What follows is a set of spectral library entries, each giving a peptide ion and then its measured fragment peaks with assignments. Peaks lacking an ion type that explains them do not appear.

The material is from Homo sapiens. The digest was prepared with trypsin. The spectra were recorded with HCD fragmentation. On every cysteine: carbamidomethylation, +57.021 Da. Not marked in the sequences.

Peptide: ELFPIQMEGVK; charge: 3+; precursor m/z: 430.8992
120.081; I=100 (immonium F)
147.113; I=55 (y1)
563.287; I=55 (y5)
674.321; I=45 (y6-NH3)
129.103; I=44 (y1-H2O)
130.087; I=36 (y1-NH3)
303.204; I=30 (y3)
691.346; I=29 (y6)
243.134; I=26 (b2)
215.139; I=24 (a2)
101.072; I=23 (immonium Q)
372.190; I=19 (b3-H2O)
102.056; I=17 (a1)
390.201; I=16 (b3)
451.244; I=16 (y8++)
414.235; I=15 (y4-H2O)
225.125; I=13 (b2-H2O)
245.129; I=9 (int. FP)
469.245; I=9 (b4-H2O)
339.203; I=9 (int. PIQ)
228.171; I=8 (y2-H2O)
104.053; I=8 (immonium M)
487.253; I=8 (b4)
673.334; I=8 (y6-H2O)
243.079; I=7 (int. ME-H2O)
318.112; I=7 (int. MEG)
804.425; I=6 (y7)
261.091; I=6 (int. ME)
Confidence: 99%

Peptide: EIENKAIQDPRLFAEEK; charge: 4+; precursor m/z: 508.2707
495.275; I=100 (y8++)
714.395; I=17 (int. PRLFAE)
667.342; I=13 (b6-H2O)
215.139; I=12 (a2)
258.145; I=10 (y2-H2O)
147.113; I=9 (y1)
276.156; I=8 (y2)
616.818; I=8 (y10++)
244.093; I=6 (int. EN)
708.878; I=5 (y12++)
225.123; I=4 (b2-H2O)
780.428; I=4 (b7-H2O)
608.309; I=4 (y10-NH3++)
989.540; I=3 (y8)
596.307; I=3 (b5-H2O)
585.353; I=3 (int. PRLFA)
673.861; I=3 (y11++ isotope)
226.083; I=3 (int. EN-H2O)
673.359; I=3 (y11++)
486.764; I=3 (y8-NH3++)
486.271; I=2 (y8-H2O++)
476.233; I=2 (y4)
514.314; I=2 (int. PRLF)
443.226; I=2 (int. ENKA)
357.177; I=2 (int. IEN)
387.189; I=2 (y3-H2O)
254.160; I=1 (int. PR)
607.815; I=1 (y10-H2O++)
772.930; I=1 (y13++)
Confidence: 99%